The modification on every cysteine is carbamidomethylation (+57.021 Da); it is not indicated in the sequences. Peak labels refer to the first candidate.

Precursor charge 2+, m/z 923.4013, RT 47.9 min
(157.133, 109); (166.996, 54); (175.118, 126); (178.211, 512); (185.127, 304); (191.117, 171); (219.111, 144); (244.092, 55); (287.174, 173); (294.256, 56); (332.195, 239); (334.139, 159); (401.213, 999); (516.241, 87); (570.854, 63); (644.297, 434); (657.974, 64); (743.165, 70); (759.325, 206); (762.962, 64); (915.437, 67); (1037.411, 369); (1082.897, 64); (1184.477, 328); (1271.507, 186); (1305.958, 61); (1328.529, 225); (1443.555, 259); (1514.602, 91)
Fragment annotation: 175.118 y(1) +R, 401.213 y(3) +PE, 516.241 y(4) +D, 644.297 y(6) +GA, 759.325 y(7) +D, 1037.411 y(9) +DY, 1184.477 y(10) +F, 1271.507 y(11) +S, 1328.529 y(12) +G, 1443.555 y(13) +D, 1514.602 y(14) +A, 185.127 b(2) +IA, 332.195 b(3) +F, 157.133 a(2), 191.117 internal AF-CO, 219.111 internal AF, 244.092 internal ADG, 334.139 internal FAD
Possible sequences:
#1 IAFADGSFDYDGADPER (confidence 0.99)
PTMs: none; Molecular formula: C81H112N20O30; Calculated monoisotopic mass: 1844.7853 Da; Precursor error: +1.5 ppm; From protein: cytochrome-c oxidase (ctaC, I7GD63); Taxon: Mycolicibacterium smegmatis

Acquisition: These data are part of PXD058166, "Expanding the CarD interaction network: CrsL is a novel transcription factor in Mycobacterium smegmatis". Sample organism: Mycolicibacterium smegmatis. The digestion used trypsin. Acquired on Orbitrap Fusion Lumos with HCD.